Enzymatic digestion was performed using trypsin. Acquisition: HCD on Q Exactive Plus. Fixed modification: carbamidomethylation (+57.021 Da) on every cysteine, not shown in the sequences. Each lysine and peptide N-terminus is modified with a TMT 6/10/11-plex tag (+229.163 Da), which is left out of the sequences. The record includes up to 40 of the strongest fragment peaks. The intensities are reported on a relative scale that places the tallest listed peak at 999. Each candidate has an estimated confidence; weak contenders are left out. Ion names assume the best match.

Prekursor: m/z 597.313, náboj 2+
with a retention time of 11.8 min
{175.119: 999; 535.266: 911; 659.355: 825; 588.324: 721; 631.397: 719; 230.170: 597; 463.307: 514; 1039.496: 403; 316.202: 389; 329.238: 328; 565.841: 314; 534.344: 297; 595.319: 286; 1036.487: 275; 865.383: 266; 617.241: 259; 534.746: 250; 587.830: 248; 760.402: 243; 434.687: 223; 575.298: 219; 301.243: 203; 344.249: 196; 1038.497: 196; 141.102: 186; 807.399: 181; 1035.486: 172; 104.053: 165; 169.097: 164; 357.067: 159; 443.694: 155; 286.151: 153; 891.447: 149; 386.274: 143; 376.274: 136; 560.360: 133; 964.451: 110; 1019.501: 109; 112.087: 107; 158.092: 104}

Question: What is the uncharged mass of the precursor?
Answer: It is 1192.611 Da, since (m/z − 1.00728) × 2 gives that value.

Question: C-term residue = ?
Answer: The residue is arginine (R).

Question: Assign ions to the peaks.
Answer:
175.119	y1
535.266	y4
865.383	y7
329.238	b1
659.355	b4
760.402	b5
891.447	b6
1019.501	b7
158.092	y1-NH3
286.151	y2-NH3
301.243	a1
104.053	imm(M)
112.087	imm(R-NH3)
230.170	intact tag

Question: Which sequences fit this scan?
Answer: VTNDTMQR (0.99)

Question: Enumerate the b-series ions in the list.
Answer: b1, b4, b5, b6 and b7.

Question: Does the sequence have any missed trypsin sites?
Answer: None were missed.

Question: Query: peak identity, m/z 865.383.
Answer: What appears at m/z 865.383 is y7, namely the last 7 residues (TNDTMQR), charge 1+.

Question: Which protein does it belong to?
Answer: Penicillin-binding protein activator LpoB (lpoB, A0A6P1ZD18), residues 78 to 85.